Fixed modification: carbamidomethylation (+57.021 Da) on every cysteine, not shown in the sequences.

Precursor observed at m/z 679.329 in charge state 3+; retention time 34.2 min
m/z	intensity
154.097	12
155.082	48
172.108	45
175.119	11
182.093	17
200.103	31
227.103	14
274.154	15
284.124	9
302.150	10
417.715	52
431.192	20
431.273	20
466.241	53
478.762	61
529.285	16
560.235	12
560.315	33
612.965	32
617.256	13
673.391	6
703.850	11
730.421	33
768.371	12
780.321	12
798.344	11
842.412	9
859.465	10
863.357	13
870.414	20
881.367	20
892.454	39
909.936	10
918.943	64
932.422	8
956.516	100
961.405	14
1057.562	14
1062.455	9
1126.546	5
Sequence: QAPGFEEGYTPEGIEAGRK - near certain
PTMs: none
Monoisotopic mass: 2034.9647 Da
Intensity explained: 73%
Source protein: Putative carboxymethylenebutenolidase (sll1298, P73163)
Protein positions: 71-89
Neutral mass: 2034.965 Da
Ion assignments: 431.27: y4, 560.32: y5, 730.42: y7, 859.47: y8, 956.52: y9, 478.76: y9++, 1057.56: y10, 529.29: y10++, 703.85: y13++, 768.37: y14++, 870.41: y16++, 918.94: y17++, 612.97: y17+++, 200.10: b2, 909.94: y17-H2O++, 182.09: b2-H2O, 798.34: b8-H2O, 961.41: b9-H2O, 1062.46: b10-H2O, 172.11: a2, 155.08: PG internal, 227.10: PE internal, 284.12: PEG internal, 302.15: PGF internal, 431.19: PGFE internal, 560.24: PGFEE internal, 617.26: PGFEEG internal

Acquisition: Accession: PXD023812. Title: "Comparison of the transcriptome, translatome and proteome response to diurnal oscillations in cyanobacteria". Sample from Synechocystis sp. PCC 6803 substr. GT-I. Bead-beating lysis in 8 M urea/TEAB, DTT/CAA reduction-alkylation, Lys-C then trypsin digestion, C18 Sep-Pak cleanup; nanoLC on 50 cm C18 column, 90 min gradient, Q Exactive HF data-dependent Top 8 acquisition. The sample: strain: PCC 6803 substrain GT-I; material: cells; medium: BG-11; setting: turbidostat photobioreactor, artificial day-night light regime, 7% CO2. Digestion: trypsin. Setup: Q Exactive HF, HCD.